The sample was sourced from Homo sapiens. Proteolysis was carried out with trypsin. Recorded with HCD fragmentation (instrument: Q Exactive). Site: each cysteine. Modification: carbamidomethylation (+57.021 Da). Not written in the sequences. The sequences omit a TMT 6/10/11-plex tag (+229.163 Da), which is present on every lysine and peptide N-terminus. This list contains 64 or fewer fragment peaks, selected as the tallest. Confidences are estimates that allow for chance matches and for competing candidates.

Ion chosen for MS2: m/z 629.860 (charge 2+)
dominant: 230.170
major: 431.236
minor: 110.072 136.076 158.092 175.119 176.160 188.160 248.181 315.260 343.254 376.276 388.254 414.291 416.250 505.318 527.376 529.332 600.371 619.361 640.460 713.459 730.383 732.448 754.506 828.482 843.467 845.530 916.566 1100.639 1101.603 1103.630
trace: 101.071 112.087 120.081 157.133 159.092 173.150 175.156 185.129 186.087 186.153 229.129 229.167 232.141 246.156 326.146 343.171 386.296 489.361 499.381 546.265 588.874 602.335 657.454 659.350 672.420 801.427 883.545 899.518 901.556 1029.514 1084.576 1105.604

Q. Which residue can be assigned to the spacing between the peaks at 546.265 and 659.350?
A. The gap amounts to 113.085; the matching residue is leucine or isoleucine (L/I) at residue mass 113.084.

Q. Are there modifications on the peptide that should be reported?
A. No reportable modification.

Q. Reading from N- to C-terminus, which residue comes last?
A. Residue: arginine (R).

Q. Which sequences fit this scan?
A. WLAIDANAR [99%]

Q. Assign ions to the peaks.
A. y1 = 175.119 | y2 = 246.156 | y4 = 431.236 | y5 = 546.265 | y6 = 659.350 | y7 = 730.383 | y8 = 843.467 | b1 = 416.250 | b2 = 529.332 | b3 = 600.371 | b4 = 713.459 | b5 = 828.482 | b6 = 899.518 | y1-NH3 = 158.092 | y2-NH3 = 229.129 | y3-NH3 = 343.171 | a1 = 388.254 | Imm-R-NH3 = 112.087 | Imm-W = 159.092 | tag ion = 230.170

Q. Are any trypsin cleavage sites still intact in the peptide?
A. No site was missed.

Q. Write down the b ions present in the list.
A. b1, b2, b3, b4, b5 and b6.

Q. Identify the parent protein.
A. Importin subunit beta-1 (KPNB1, Q14974), residues 80 to 88.

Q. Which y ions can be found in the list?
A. y1, y2, y4, y5, y6, y7 and y8.